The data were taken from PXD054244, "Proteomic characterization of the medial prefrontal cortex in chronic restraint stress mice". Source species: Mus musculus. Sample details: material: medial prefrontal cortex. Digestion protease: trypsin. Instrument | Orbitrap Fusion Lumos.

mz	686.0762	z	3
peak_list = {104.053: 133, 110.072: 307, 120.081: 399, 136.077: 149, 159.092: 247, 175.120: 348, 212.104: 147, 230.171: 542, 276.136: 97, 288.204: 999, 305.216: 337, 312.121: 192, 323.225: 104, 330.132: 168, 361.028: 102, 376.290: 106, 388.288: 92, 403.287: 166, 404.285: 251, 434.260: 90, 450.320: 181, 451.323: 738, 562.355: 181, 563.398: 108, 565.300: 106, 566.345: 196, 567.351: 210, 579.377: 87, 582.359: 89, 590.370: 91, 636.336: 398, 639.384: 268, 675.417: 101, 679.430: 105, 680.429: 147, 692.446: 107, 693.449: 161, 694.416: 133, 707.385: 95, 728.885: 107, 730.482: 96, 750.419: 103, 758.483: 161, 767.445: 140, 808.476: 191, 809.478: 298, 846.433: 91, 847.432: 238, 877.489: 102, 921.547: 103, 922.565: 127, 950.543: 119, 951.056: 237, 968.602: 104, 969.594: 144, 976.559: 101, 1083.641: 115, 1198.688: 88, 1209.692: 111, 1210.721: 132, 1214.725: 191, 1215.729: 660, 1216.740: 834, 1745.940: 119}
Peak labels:
175.120 y1
707.385 y7
877.489 y9
976.559 y10
590.370 b5++
675.417 b7++
120.081 imm. F
305.216 cleaved tag
First choice: (+304.21)-DK(+304.21)EVVAVSVAGAFR
Match confidence: moderate, 75%
Runners-up: (+304.21)-VGRIDAFVQSLDK(+304.21) (very weak, 5%)